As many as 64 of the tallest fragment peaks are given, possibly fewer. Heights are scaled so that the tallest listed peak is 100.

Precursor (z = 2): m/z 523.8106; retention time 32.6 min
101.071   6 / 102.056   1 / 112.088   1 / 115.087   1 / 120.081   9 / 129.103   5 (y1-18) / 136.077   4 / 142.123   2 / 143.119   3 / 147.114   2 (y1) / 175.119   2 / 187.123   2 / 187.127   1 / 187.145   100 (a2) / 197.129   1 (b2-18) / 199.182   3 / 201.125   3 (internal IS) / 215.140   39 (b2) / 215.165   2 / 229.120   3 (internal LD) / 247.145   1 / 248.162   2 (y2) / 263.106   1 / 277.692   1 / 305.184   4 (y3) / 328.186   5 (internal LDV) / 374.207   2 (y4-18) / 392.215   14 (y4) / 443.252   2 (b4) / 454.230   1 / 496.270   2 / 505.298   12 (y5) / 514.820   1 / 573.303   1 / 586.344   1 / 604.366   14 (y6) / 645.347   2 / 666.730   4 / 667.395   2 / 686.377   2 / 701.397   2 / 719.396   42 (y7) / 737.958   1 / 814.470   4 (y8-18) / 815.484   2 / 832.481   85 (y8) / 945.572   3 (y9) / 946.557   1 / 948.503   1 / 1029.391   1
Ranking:
  TLLDVISGTK (0.99)
PTMs: none; Monoisotopic mass: 1045.6019 Da; Error: +4.5 ppm; Cleavages seen: 9 of 9; Source protein: RNA polymerase sporulation sigma factor SigH (sigH, A0A6N7IPI5); Observed mass: 1045.607 Da

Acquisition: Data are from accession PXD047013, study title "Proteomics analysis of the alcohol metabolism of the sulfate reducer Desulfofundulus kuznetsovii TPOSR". The biological source of the sample is Desulfofundulus sp. TPOSR. Sample details: strain: TPOSR (DSM 110707); genome: GCF_011393055.1; material: cells; treatment: lactate (20 mM) as electron donor; time: mid-exponential phase. Digest: trypsin. Instrument: Orbitrap Exploris 480, HCD.